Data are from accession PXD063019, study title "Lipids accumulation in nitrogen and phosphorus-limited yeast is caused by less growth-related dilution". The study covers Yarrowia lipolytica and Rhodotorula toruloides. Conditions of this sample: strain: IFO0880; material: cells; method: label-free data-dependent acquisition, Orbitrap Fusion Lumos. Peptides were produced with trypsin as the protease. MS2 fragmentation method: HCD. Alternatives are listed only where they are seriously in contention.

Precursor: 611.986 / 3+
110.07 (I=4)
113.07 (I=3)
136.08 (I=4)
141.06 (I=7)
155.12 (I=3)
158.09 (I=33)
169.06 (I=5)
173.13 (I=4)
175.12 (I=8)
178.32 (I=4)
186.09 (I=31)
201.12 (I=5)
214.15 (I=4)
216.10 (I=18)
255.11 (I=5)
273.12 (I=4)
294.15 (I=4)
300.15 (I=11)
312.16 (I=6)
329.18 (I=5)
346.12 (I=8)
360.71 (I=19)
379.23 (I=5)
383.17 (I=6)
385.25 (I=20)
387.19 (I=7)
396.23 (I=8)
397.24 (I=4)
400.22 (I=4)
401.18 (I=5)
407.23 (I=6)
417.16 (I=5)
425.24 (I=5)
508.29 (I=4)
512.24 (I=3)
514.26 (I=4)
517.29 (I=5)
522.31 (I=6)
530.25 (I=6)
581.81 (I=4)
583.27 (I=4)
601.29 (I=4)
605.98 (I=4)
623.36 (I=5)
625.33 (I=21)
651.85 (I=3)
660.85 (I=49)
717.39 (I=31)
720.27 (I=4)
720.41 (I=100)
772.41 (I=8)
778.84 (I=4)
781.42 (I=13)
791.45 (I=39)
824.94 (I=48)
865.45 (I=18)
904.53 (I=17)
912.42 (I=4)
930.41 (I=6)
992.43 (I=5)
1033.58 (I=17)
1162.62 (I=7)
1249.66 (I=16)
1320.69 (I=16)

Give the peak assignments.
720.41 = y6 | 660.85 = y12^2+ | 824.94 = y15^2+ | 791.45 = y7 | 158.09 = a2 | 186.09 = b2 | 717.39 = y13^2+ | 625.33 = y11^2+ | 385.25 = y3 | 360.71 = y6^2+ | 216.10 = int. SQ | 1033.58 = y9 | 904.53 = y8 | 1249.66 = y11 | 1320.69 = y12 | 781.42 = y14^2+ | 772.41 = y14-H2O^2+ | 346.12 = int. SQ[+0.9840]E | 175.12 = y1 | 396.23 = y7^2+ | 1162.62 = y10 | 522.31 = y4 | 930.41 = b9 | 383.17 = b4-H2O | 401.18 = b4 | 169.06 = b2-NH3 | 329.18 = int. SQI | 517.29 = y9^2+ | 417.16 = int. ASQ[+0.9840]E | 623.36 = y5 | 255.11 = b3-H2O | 605.98 = p-H2O^3+ | 273.12 = b3 | 400.22 = int. ASQI | 514.26 = b5 | 581.81 = y10^2+ | 508.29 = y9-H2O^2+ | 110.07 = imm. H | 651.85 = y12-H2O^2+

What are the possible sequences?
{"NASQIASQ[+0.9840]ELAPTHPIR": 0.99}

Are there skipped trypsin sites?
None present.

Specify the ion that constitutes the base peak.
Ion y6 is the peak at m/z 720.41: the last 6 residues (PTHPIR), charge 1+.